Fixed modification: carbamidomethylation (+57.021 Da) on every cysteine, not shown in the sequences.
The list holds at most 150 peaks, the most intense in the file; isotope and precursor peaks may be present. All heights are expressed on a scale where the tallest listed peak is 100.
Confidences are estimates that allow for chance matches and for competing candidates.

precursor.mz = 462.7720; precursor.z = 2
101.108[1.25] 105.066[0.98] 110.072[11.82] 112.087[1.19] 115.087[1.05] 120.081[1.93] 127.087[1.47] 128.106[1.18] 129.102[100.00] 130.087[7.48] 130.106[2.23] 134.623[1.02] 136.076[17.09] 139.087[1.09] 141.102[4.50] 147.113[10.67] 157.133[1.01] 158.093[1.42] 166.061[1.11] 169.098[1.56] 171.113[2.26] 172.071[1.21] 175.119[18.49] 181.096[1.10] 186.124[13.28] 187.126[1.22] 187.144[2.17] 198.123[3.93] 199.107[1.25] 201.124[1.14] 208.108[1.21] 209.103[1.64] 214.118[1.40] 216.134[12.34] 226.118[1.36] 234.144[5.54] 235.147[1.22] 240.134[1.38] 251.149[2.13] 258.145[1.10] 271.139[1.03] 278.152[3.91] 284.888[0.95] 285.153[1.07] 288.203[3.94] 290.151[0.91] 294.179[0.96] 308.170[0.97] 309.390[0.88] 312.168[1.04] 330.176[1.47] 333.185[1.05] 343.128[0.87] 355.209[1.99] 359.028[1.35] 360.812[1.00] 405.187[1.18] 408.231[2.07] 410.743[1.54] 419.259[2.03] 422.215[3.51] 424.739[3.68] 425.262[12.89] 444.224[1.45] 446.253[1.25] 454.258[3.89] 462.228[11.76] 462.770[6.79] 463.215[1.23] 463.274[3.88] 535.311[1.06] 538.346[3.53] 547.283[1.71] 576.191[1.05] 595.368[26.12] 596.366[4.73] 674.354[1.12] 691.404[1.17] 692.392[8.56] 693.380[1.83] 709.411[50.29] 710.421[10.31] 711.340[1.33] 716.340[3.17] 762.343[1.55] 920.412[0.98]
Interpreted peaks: 175.12 y1+ +R, 288.20 y2+ +L, 425.26 y3+ +H, 538.35 y4+ +I, 595.37 y5+ +G, 709.41 y6+ +N, 355.21 y6++, 419.26 y7++ +K, 216.13 b2+ +SK, 330.18 b3+ +N, 158.09 y1-NH3+, 408.23 y3-NH3+, 410.74 y7-NH3++, 198.12 b2-H2O+, 199.11 b2-NH3+, 312.17 b3-H2O+, 454.26 precursor-NH3++, 462.77 precursor++, 171.11 int. GI, 172.07 int. NG, 251.15 int. IH, 285.15 int. NGI, 308.17 int. GIH, 422.22 int. NGIH, 101.11 immonium K, 110.07 immonium H, 112.09 immonium R-NH3, 463.27 precursor++ iso1, 596.37 y5+ iso1
Rank 1: SKNGIHLR (99%)
Chemical formula: C39H69N15O11 | Calculated mass: 923.5301 Da | Mass error: -0.7 ppm | Intensity explained: 43% | Backbone bonds with an ion: 7 of 7 | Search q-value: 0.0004

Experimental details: Organism(s): Homo sapiens. Experimental condition: run type: fraction series; material: kidney cortex biopsy, pooled; fraction: gel slice 13. The proteins had been digested by trypsin. The experiment used Q Exactive HF as its mass spectrometer.